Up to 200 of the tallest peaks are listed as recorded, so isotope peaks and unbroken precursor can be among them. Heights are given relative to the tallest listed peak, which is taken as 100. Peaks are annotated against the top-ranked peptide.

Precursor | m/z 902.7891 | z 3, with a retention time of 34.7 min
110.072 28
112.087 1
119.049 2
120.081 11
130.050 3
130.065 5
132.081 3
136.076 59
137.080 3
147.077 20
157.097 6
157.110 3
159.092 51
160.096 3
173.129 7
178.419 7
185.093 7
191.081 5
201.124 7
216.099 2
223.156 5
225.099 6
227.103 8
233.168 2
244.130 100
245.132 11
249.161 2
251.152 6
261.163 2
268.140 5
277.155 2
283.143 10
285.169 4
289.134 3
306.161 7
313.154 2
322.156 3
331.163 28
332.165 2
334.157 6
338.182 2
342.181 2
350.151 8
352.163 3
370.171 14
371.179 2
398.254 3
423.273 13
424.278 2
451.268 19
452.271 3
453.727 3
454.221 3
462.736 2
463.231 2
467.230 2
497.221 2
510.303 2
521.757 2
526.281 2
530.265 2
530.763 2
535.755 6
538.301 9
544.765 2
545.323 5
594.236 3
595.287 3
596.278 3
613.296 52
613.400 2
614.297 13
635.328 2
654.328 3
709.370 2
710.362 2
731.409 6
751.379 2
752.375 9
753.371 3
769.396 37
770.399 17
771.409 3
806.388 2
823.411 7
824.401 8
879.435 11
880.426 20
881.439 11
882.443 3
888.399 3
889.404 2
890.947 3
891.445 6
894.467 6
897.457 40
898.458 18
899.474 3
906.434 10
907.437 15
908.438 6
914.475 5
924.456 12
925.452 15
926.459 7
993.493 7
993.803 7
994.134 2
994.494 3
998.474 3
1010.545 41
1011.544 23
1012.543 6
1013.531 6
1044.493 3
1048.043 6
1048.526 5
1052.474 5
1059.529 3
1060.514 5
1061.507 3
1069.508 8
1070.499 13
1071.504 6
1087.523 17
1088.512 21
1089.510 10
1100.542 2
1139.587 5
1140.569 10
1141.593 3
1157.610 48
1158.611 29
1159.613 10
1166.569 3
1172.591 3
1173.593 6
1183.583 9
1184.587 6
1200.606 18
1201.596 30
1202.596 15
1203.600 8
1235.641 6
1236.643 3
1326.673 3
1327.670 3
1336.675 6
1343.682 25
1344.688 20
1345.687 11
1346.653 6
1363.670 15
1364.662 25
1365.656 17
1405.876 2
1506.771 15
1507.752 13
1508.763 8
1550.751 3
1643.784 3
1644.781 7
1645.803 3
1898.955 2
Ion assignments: 147.077 -> y1 +Q; 244.130 -> y2 +P; 331.163 -> y3 +S; 613.296 -> y6 +PGQ; 769.396 -> y7 +R; 897.457 -> y8 +Q; 1010.545 -> y9 +L; 1157.610 -> y10 +F; 1343.682 -> y11 +W; 201.124 -> b2 +SL; 451.268 -> b4 +LH; 538.301 -> b5 +S; 709.370 -> b7 +NG; 823.411 -> b8 +N; 924.456 -> b9 +T; 462.736 -> b9 2+; 1087.523 -> b10 +Y; 1200.606 -> b11 +L; 1363.670 -> b12 +Y; 130.050 -> y1-NH3; 227.103 -> y2-NH3; 313.154 -> y3-H2O; 595.287 -> y6-H2O; 752.375 -> y7-NH3; 880.426 -> y8-NH3; 1326.673 -> y11-NH3; 806.388 -> b8-NH3; 907.437 -> b9-NH3; 453.727 -> b9-H2O 2+; 454.221 -> b9-NH3 2+; 1069.508 -> b10-H2O; 1070.499 -> b10-NH3; 535.755 -> b10-NH3 2+; 1183.583 -> b11-NH3; 1346.653 -> b12-NH3; 173.129 -> a2; 423.273 -> a4; 510.303 -> a5; 1059.529 -> a10; 157.097 -> SP-CO internal; 185.093 -> SP internal; 216.099 -> NT internal; 223.156 -> LH-CO internal; 225.099 -> HS internal; 233.168 -> FL-CO internal; 249.161 -> YL-CO internal; 251.152 -> LH internal; 261.163 -> FL internal; 277.155 -> YL internal; 283.143 -> PGQ internal; 285.169 -> QR internal; 306.161 -> WF-CO internal; 322.156 -> YW-CO internal; 334.157 -> WF internal; 338.182 -> LHS internal; 350.151 -> YW internal; 370.171 -> PGQS internal; 398.254 -> LQR internal; 467.230 -> PGQSP internal; 497.221 -> YWF internal; 545.323 -> FLQR internal; 110.072 -> imm(H); 112.087 -> imm(R-NH3); 120.081 -> imm(F); 136.076 -> imm(Y); 159.092 -> imm(W); 137.080 -> imm(Y) M+1; 160.096 -> imm(W) M+1; 245.132 -> y2 M+1; 332.165 -> y3 M+1; 424.278 -> a4 M+1; 452.271 -> b4 M+1; 614.297 -> y6 M+1; 753.371 -> y7-NH3 M+1; 770.399 -> y7 M+1; 771.409 -> y7 M+2; 898.458 -> y8 M+1; 908.438 -> b9-NH3 M+1; 1011.544 -> y9 M+1; 1012.543 -> y9 M+2; 1071.504 -> b10-NH3 M+1; 1158.611 -> y10 M+1; 1159.613 -> y10 M+2; 1184.587 -> b11-NH3 M+1; 1327.670 -> y11-NH3 M+1; 1344.688 -> y11 M+1; 1345.687 -> y11 M+2
Best hit: SLLHSNGNTYLYWFLQRPGQSPQ (prob. 0.99)
Elemental formula: C124H180N34O35
Theoretical neutral mass: 2705.3350 Da
Intensity explained: 71%

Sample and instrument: The sample was digested using trypsin. Spectra from Orbitrap Fusion Lumos, fragmentation method HCD.